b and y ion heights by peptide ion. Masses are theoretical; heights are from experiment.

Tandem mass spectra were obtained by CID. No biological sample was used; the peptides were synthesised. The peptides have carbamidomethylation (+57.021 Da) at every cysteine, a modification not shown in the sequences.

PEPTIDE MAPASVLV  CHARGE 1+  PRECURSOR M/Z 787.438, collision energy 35
1. [300.138 5] = b3
2. [371.175 15] = b4
3. [417.271 1] = y4
4. [458.207 4] = b5
5. [557.275 59] = b6
6. [585.361 100] = y6
7. [670.359 86] = b7

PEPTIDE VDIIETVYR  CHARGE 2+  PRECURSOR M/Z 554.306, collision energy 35
1. [175.119 7] = y1
2. [215.103 14] = b2
3. [328.187 36] = b3
4. [338.182 29] = y2
5. [390.716 2] = y6++
6. [437.251 16] = y3
7. [441.271 32] = b4
8. [447.258 24] = y7++
9. [504.772 6] = y8++
10. [538.298 44] = y4
11. [570.313 11] = b5
12. [667.341 100] = y5
13. [671.361 8] = b6
14. [770.429 7] = b7
15. [780.425 65] = y6
16. [893.509 34] = y7
17. [933.493 5] = b8
18. [1008.536 4] = y8

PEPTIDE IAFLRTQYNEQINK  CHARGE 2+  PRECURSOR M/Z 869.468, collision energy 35
1. [261.156 16] = y2
2. [332.197 9] = b3
3. [374.240 23] = y3
4. [445.281 2] = b4
5. [497.279 3] = b8++
6. [502.298 18] = y4
7. [554.301 9] = b9++
8. [569.280 2] = y9++
9. [601.382 32] = b5
10. [618.822 17] = b10++
11. [631.341 14] = y5
12. [647.331 7] = y10++
13. [682.852 35] = b11++
14. [702.430 11] = b6
15. [703.873 20] = y11++
16. [739.394 23] = b12++
17. [745.384 26] = y6
18. [777.407 32] = y12++
19. [796.415 12] = b13++
20. [812.926 16] = y13++
21. [830.488 57] = b7
22. [908.447 21] = y7
23. [993.552 53] = b8
24. [1036.506 7] = y8
25. [1107.595 41] = b9
26. [1137.553 22] = y9
27. [1236.637 82] = b10
28. [1293.655 11] = y10
29. [1364.696 69] = b11
30. [1406.739 2] = y11
31. [1477.780 100] = b12
32. [1591.823 21] = b13

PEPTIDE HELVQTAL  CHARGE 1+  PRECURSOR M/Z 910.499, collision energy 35
1. [267.109 4] = b2
2. [380.193 10] = b3
3. [432.245 1] = y4
4. [479.261 32] = b4
5. [531.314 2] = y5
6. [607.320 31] = b5
7. [644.398 3] = y6
8. [708.367 33] = b6
9. [773.440 1] = y7
10. [779.405 100] = b7

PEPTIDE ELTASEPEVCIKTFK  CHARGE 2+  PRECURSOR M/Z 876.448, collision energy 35
1. [294.181 2] = y2
2. [344.182 2] = b3
3. [395.229 8] = y3
4. [415.219 1] = b4
5. [523.324 6] = y4
6. [561.305 7] = y9++
7. [631.293 4] = b6
8. [636.408 3] = y5
9. [669.342 8] = y11++
10. [704.861 5] = y12++
11. [728.346 2] = b7
12. [755.385 14] = y13++
13. [796.439 10] = y6
14. [803.395 2] = b14++
15. [811.927 8] = y14++
16. [857.389 2] = b8
17. [895.507 4] = y7
18. [956.457 2] = b9
19. [1024.550 2] = y8
20. [1116.488 1] = b10
21. [1121.602 100] = y9
22. [1229.572 1] = b11
23. [1250.645 12] = y10
24. [1337.677 16] = y11
25. [1357.667 1] = b12
26. [1408.714 4] = y12
27. [1458.714 3] = b13
28. [1509.762 2] = y13
29. [1605.783 2] = b14

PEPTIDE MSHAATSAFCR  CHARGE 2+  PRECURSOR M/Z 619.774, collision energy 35
1. [320.647 4] = y5++
2. [335.150 2] = y2
3. [356.139 11] = b3
4. [427.176 16] = b4
5. [482.218 6] = y3
6. [498.213 14] = b5
7. [510.738 100] = y9++
8. [553.255 7] = y4
9. [554.254 13] = y10++
10. [599.261 7] = b6
11. [640.287 15] = y5
12. [686.293 3] = b7
13. [741.335 30] = y6
14. [757.330 4] = b8
15. [812.372 51] = y7
16. [883.409 34] = y8
17. [904.398 2] = b9
18. [1020.468 2] = y9
19. [1064.429 2] = b10

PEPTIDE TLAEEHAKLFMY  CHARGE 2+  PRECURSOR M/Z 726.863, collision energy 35
1. [215.139 5] = b2
2. [286.176 4] = b3
3. [313.122 17] = y2
4. [386.707 1] = y6++
5. [415.219 4] = b4
6. [440.730 2] = b8++
7. [455.236 3] = y7++
8. [460.190 5] = y3
9. [497.272 4] = b9++
10. [519.758 5] = y8++
11. [544.261 7] = b5
12. [570.806 22] = b10++
13. [573.274 4] = y4
14. [584.279 5] = y9++
15. [619.797 37] = y10++
16. [636.326 100] = b11++
17. [676.339 26] = y11++
18. [681.320 13] = b6
19. [701.369 13] = y5
20. [752.357 13] = b7
21. [772.406 10] = y6
22. [880.452 14] = b8
23. [909.465 16] = y7
24. [993.536 17] = b9
25. [1038.508 9] = y8
26. [1140.605 37] = b10
27. [1167.550 5] = y9
28. [1238.587 7] = y10
29. [1271.645 4] = b11

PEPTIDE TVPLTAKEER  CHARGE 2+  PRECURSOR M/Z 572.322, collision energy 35
1. [201.123 1] = b2
2. [304.162 5] = y2
3. [433.204 1] = y3
4. [472.264 100] = y8++
5. [561.299 1] = y4
6. [632.336 2] = y5
7. [733.384 5] = y6
8. [840.483 3] = b8
9. [943.521 12] = y8

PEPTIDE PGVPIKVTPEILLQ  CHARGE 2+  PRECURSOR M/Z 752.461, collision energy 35
1. [254.150 7] = b3
2. [260.160 8] = y2
3. [373.245 5] = y3
4. [464.287 11] = b5
5. [486.329 2] = y4
6. [509.800 2] = b10++
7. [566.342 20] = b11++
8. [592.382 6] = b6
9. [615.371 2] = y5
10. [622.884 100] = b12++
11. [625.890 10] = y11++
12. [675.424 10] = y12++
13. [679.426 68] = b13++
14. [691.450 14] = b7
15. [703.935 2] = y13++
16. [712.424 22] = y6
17. [792.498 27] = b8
18. [813.472 11] = y7
19. [912.540 1] = y8
20. [1018.593 7] = b10
21. [1040.635 2] = y9
22. [1131.677 25] = b11
23. [1244.761 32] = b12
24. [1250.772 14] = y11
25. [1357.845 16] = b13